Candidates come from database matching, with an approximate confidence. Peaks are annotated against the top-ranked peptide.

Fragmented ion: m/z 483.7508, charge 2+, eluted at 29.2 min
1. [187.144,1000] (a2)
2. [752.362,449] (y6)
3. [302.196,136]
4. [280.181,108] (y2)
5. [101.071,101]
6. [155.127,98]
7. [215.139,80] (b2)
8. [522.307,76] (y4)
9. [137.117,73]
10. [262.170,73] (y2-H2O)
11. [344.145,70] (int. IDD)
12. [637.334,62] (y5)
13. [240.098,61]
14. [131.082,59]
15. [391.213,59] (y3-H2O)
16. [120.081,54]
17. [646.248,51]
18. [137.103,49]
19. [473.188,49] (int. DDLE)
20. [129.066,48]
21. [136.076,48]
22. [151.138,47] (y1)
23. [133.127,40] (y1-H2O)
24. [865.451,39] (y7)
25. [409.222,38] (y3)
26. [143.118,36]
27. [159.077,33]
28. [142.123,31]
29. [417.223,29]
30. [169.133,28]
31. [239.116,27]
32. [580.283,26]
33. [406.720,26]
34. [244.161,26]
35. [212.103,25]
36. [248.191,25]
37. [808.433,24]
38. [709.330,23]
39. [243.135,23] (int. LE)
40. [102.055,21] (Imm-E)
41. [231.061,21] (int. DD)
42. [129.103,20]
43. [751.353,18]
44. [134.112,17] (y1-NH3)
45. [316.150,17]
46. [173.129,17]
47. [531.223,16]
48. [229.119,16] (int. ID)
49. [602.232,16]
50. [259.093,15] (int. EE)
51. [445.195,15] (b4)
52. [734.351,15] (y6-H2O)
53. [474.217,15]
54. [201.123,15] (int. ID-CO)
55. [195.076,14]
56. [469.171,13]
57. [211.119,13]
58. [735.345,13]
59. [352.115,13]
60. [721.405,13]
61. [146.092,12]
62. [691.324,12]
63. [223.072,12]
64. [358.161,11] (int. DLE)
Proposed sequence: TIDDLEEK(+4.03)
Confidence in the match: confident, 99%
Next best: nothing close
Modifications: a SILAC label on K8
Theoretical neutral mass: 965.4855 Da
Error: +1.6 ppm
Explained intensity: 63%
Backbone bonds with an ion: 7 of 7
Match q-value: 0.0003
From protein: Tropomyosin alpha-4 chain (TPM4, P67936)
Location: 216-223
Protein's organism: Homo sapiens
Observed mass: 965.487 Da
Order not shown by the fragments: none

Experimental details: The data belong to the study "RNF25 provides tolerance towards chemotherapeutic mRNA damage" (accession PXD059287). Source species: Homo sapiens. Experimental condition: strain: HAP1; material: cells; dose: 5 µM; time: 4 hours; extract: diGly (ubiquitin remnant) peptide enrichment. Cleaved with trypsin. Setup: Q Exactive Plus, HCD.